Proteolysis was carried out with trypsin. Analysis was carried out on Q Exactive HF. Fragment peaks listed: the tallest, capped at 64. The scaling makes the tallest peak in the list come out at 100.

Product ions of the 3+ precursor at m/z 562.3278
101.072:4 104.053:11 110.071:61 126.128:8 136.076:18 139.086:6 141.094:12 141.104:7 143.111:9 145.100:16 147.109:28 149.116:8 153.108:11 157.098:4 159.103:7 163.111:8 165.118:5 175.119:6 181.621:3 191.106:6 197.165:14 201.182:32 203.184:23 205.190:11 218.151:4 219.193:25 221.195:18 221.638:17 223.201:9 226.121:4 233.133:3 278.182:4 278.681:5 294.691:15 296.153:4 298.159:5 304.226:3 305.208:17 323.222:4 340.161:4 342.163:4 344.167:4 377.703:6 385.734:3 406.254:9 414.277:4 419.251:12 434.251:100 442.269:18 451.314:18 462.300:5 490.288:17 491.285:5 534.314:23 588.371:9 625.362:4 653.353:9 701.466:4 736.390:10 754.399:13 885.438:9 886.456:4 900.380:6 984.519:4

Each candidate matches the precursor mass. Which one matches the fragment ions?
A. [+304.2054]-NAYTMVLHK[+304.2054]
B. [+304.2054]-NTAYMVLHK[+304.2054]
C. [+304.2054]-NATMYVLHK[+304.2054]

A - [+304.2054]-NAYTMVLHK[+304.2054].

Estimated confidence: 99%
Assignments: Imm-M = 104.05, Imm-H = 110.07, Imm-Y = 136.08, y2^2 = 294.69, cleaved tag = 305.21, b1 = 419.25, y1 = 451.31, a2 = 462.30, b2 = 490.29, y2 = 588.37, a3 = 625.36, b3 = 653.35, y3 = 701.47, b4-H2O = 736.39, b4 = 754.40, b5 = 885.44, b6 = 984.52